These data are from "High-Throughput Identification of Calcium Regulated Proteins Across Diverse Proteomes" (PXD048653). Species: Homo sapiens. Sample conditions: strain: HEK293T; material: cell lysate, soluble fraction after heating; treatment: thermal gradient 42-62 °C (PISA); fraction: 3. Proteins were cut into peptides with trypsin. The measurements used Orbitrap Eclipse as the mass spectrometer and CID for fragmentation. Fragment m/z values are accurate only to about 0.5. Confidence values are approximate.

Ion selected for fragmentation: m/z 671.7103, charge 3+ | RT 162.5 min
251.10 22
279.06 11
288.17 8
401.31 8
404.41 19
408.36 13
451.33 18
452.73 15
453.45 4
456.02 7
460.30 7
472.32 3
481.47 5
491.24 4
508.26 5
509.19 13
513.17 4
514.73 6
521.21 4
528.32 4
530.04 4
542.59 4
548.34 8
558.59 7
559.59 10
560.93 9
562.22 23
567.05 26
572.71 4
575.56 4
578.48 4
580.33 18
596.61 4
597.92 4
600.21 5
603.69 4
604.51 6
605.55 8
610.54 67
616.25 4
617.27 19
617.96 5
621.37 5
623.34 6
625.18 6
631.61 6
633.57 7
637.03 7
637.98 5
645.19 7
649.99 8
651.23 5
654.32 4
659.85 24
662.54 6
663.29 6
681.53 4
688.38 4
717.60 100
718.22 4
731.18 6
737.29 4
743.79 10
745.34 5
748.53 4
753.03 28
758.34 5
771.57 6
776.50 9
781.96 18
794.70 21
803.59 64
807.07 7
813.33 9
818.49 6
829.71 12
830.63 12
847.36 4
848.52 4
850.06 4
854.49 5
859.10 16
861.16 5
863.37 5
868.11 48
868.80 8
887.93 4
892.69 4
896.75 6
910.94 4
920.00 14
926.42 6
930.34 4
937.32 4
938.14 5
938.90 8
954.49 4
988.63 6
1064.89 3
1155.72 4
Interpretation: DYETATLSDIK[+304.2071]ALIR (99%)
Theoretical neutral mass: 2012.1115 Da | Precursor mass error: -1.2 ppm | Share of listed intensity explained: 48% | Cleavages seen: 9 of 14 | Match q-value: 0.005 | Protein's organism: Homo sapiens | Precursor neutral mass: 2012.109 Da
Fragment assignments: {"a2": 251.10, "b2": 279.06, "y3": 401.31, "b3": 408.36, "y4": 472.32, "b4": 509.19, "b5-H2O": 562.22, "y7 2+": 567.05, "b5": 580.33, "y8 2+": 610.54, "y10 2+": 717.60, "y11 2+": 753.03, "b7-H2O": 776.50, "y12-H2O 2+ or b7": 794.70, "y12 2+": 803.59, "y13-H2O 2+": 859.10, "y13 2+": 868.11, "b14 2+": 920.00}